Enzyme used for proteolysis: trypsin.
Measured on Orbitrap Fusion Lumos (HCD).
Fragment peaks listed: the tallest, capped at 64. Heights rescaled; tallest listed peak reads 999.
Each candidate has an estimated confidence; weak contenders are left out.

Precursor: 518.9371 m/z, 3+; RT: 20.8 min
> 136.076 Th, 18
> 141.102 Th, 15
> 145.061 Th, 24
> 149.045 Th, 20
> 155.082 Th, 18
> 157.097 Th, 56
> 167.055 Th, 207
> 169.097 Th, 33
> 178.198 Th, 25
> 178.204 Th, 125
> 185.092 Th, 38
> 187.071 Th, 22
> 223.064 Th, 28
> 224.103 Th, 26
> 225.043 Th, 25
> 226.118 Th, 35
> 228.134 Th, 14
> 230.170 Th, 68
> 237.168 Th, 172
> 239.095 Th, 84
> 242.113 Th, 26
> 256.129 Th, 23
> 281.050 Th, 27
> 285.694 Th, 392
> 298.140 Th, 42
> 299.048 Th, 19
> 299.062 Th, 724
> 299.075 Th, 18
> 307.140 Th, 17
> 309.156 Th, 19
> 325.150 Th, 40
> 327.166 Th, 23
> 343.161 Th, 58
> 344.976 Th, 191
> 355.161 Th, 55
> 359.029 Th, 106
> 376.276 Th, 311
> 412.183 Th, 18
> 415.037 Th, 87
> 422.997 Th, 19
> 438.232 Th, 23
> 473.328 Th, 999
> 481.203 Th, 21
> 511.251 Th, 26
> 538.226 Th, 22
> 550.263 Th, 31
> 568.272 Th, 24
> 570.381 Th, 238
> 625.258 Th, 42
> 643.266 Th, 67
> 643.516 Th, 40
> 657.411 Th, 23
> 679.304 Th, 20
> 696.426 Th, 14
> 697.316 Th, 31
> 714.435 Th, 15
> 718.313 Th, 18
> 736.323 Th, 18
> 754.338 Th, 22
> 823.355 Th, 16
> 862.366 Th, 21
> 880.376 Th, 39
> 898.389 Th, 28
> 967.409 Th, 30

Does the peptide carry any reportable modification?
Yes, the peptide carries a TMT 6/10/11-plex tag on K15.

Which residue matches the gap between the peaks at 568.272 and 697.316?
Gap 129.044: glutamate (E), residue mass 129.043.

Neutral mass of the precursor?
A neutral mass of 1553.789 Da follows from (m/z − 1.00728) × 3.

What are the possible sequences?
{"SPGTPAGEGSGSPPK[TMT6plex]": "almost certain, 99%"}

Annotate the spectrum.
141.102 (int(PA-CO)); 145.061 (int(GS)); 155.082 (int(PG)); 157.097 (a2); 169.097 (int(PA)); 185.092 (b2); 187.071 (int(GE)); 224.103 (b3-H2O); 226.118 (int(PAG)); 230.170 (cleaved tag); 237.168 (y2 2+); 242.113 (b3); 256.129 (int(PGT)); 285.694 (y3 2+); 325.150 (b4-H2O); 327.166 (int(GTPA)); 343.161 (b4); 355.161 (int(PAGE)); 376.276 (y1); 412.183 (int(PAGEG)); 473.328 (y2); 511.251 (b6); 550.263 (b7-H2O); 568.272 (b7); 570.381 (y3); 657.411 (y4); 679.304 (b8-H2O); 696.426 (y5-H2O); 697.316 (b8); 714.435 (y5); 736.323 (b9-H2O); 754.338 (b9); 823.355 (b10-H2O); 880.376 (b11-H2O); 898.389 (b11); 967.409 (b12-H2O)